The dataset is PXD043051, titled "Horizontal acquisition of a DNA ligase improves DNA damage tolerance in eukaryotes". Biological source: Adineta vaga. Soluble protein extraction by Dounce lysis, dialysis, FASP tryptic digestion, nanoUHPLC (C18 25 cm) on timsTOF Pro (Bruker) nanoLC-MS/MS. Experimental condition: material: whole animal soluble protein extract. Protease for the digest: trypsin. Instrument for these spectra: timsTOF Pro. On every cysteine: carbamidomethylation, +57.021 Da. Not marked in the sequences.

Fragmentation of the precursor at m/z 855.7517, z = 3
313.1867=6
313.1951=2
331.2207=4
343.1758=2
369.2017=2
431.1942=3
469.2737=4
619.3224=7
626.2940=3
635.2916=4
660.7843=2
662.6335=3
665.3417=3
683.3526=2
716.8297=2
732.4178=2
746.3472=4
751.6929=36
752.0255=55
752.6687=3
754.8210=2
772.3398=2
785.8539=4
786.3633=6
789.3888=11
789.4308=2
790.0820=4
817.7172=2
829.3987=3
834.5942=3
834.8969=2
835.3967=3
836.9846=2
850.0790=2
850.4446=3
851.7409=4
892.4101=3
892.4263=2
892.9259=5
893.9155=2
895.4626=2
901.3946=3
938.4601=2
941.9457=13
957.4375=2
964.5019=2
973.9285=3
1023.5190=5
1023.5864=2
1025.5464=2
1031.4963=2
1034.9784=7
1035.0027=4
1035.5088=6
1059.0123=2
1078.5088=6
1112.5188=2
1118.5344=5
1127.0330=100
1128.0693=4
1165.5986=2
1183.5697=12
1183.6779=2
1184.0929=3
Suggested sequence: AQIPSWVNVDEFNELYVDDRR, probability 90%
Mods: none
Calculated mass: 2564.2296 Da
Cleavages seen: 9 of 20
Stretches of unproven order: A1-Q2, D10-D19
Fragment assignments:
- y(18)++, 1127.0330
- y(18)+++ iso1, 752.0255
- y(18)+++, 751.6929
- y(15)++, 941.9457
- y(19)++, 1183.5697
- y(19)+++, 789.3888
- y(16)++, 1034.9784
- y(17)++, 1078.5088
- b(3), 313.1867
- y(18)-NH3++, 1118.5344
- y(2), 331.2207
- y(12)++, 785.8539
- y(13)++, 835.3967
- y(14)++, 892.4101
- b(6)-H2O, 665.3417
- precursor-NH3+++, 850.0790
- b(6), 683.3526